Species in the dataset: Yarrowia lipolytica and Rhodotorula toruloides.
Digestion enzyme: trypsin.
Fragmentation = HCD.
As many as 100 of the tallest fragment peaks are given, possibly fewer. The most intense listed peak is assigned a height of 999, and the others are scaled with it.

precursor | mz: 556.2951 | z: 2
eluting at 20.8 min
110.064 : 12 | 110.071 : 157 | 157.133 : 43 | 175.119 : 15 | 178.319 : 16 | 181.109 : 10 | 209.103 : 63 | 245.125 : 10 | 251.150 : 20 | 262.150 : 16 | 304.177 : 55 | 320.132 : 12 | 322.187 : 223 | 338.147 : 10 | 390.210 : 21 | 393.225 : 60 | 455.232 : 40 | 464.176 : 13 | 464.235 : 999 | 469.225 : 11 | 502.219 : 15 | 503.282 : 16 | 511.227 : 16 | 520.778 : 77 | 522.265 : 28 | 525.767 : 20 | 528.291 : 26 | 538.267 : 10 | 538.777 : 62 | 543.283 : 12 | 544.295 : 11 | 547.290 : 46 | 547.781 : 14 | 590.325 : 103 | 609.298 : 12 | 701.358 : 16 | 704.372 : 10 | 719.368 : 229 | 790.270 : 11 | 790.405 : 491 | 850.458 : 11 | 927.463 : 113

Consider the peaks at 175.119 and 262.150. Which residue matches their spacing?
Observed difference: 87.031. Matching residue: serine (S). Residue mass: 87.032.

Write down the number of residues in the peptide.
Length: 10 residues.

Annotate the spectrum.
y1 +R	175.12
y2 +S	262.15
y3 +Q	390.21
y5 +SL	590.33
y6 +E	719.37
y7 +A	790.41
y8 +H	927.46
y8^2	464.24
y9^2 +L	520.78
b3 +ALH	322.19
b4 +A	393.23
b5 +E	522.27
b6 +S	609.30
y2-NH3	245.13
y6-H2O	701.36
y8-H2O^2	455.23
b3-H2O	304.18
b7-H2O	704.37
a2	157.13
prec-H2O^2	547.29
prec-NH3^2	547.78
HA-CO internal	181.11
HA internal	209.10
LH internal	251.15
HAE internal	338.15
Imm-H	110.07

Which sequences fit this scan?
  ALHAESLQSR: 0.99

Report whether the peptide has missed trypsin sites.
Count: 0.

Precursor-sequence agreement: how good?
The m/z calculates to 556.2964, so the error is -2.3 ppm.